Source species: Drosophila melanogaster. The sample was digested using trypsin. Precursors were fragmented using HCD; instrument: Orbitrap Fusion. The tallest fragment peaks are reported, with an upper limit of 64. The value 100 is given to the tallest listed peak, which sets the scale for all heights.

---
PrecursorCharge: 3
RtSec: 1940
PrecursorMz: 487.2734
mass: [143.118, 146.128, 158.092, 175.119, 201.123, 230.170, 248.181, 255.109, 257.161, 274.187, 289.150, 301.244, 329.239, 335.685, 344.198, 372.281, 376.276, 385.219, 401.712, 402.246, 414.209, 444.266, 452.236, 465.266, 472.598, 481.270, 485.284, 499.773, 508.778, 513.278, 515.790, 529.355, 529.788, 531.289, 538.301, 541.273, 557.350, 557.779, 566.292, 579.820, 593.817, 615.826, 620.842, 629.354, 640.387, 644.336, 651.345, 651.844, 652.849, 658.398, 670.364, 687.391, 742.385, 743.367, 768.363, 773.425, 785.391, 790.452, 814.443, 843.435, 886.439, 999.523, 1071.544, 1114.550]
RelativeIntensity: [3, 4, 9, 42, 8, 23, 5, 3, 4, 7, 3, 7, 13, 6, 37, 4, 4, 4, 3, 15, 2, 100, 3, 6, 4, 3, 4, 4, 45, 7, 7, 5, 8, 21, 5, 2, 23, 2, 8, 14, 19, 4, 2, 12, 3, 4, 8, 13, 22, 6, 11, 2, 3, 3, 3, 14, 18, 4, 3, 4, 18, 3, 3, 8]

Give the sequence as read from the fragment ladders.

Precursor m/z 487.2734 at 3+ works out to 1458.798 Da neutral mass.

y series, read from the C-terminus, starting from water plus a proton (19.018):
y1 175.119: +156.101 = R
y2 274.187: +99.068 = V
y3 402.246: +128.059 = Q
y4 531.289: +129.043 = E
y5 687.391: +156.102 = R
Last y -> MH+ (whole peptide): 772.41 = residues left unassigned

b ladder from the N-terminus, baseline proton = 1.007:
b1 329.239: +328.232 = V with the terminal +229.16
b2 444.266: +115.027 = D
b3 557.350: +113.084 = L/I
b4 658.398: +101.048 = T
b5 773.425: +115.027 = D

Peptide: (+229.16)-VDITDREQVR | calculated mass: 1458.799 Da. These steps cannot tell L from I.

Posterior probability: 0.99
Matched peaks: y1 +R at 175.119, y2 +V at 274.187, y3 +Q at 402.246, y4 +E at 531.289, y5 +R at 687.391, y5²⁺ at 344.198, y6²⁺ +D at 401.712, y7²⁺ +T at 452.236, y8²⁺ +I at 508.778, y9²⁺ +D at 566.292, b1 +(+229.16)-V at 329.239, b2 +D at 444.266, b3 +I at 557.350, b4 +T at 658.398, b5 +D at 773.425, b6²⁺ +R at 465.266, b7²⁺ +E at 529.788, b8²⁺ +Q at 593.817, y1-NH3 at 158.092, y2-NH3 at 257.161, y3-NH3 at 385.219, y4-H2O at 513.278, y5-NH3 at 670.364, y5-NH3²⁺ at 335.685, y6-NH3 at 785.391, y7-NH3 at 886.439, y8-NH3 at 999.523, y8-H2O²⁺ at 499.773, y9-NH3 at 1114.550, y9-NH3²⁺ at 557.779, b4-H2O at 640.387, a1 at 301.244, a3 at 529.355, precursor-H2O³⁺ at 481.270, internal REQ at 414.209, whole tag at 230.170